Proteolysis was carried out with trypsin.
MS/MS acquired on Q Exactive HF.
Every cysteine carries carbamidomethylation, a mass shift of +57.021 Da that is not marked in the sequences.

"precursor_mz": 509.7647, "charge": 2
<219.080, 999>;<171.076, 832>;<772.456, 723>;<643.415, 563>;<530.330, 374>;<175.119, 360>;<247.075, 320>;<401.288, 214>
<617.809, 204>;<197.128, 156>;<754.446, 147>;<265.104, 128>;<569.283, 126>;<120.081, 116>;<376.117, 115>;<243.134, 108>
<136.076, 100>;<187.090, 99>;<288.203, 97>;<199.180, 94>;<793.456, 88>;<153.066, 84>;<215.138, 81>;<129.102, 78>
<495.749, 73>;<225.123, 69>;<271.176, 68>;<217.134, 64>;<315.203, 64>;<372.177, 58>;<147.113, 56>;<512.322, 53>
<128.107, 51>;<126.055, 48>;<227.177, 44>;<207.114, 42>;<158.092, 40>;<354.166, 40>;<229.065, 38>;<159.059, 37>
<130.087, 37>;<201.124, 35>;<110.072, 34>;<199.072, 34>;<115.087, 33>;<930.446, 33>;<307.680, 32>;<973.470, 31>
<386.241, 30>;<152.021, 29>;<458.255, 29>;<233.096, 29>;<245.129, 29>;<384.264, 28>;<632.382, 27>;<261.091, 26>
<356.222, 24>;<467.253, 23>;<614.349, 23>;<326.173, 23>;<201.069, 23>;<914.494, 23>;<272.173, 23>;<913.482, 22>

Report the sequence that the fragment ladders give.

The precursor at m/z 509.7647 with charge 2+ has a neutral mass of 1017.515 Da.

y ladder from the C-terminus, baseline water + proton = 19.018:
y1 175.119: +156.101 = R
y2 288.203: +113.084 = L/I
y3 401.288: +113.085 = L/I
y4 530.330: +129.042 = E
y5 643.415: +113.085 = L/I
y6 772.456: +129.041 = E
From the last y ion to the whole peptide (MH+): 246.07 = perhaps D + M (order unknown)

b ions read from the N-terminal end; the starting point is a proton (1.007):
b2 247.075: +246.068 = perhaps D + M (order unknown)
b3 376.117: +129.042 = E

The steps fix [246.068]ELELLR, where a mass stands for residues that they leave open. I and L are not distinguished.

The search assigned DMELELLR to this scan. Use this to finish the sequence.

246.068 = DM (calculated 246.067)
The peptide's calculated mass is 1017.516 Da.

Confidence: confident, 99%
Fragment assignments:
| m/z | ion |
|---|---|
| 219.080 | a2 |
| 772.456 | y6 |
| 643.415 | y5 |
| 530.330 | y4 |
| 175.119 | y1 |
| 247.075 | b2 |
| 401.288 | y3 |
| 754.446 | y6-H2O |
| 376.117 | b3 |
| 243.134 | EL internal |
| 288.203 | y2 |
| 199.180 | LL-CO internal |
| 215.138 | EL-CO internal |
| 225.123 | EL-H2O internal |
| 271.176 | y2-NH3 |
| 372.177 | ELE internal |
| 512.322 | y4-H2O |
| 227.177 | LL internal |
| 158.092 | y1-NH3 |
| 354.166 | ELE-H2O internal |
| 229.065 | b2-H2O |
| 233.096 | ME-CO internal |
| 384.264 | y3-NH3 |
| 261.091 | ME internal |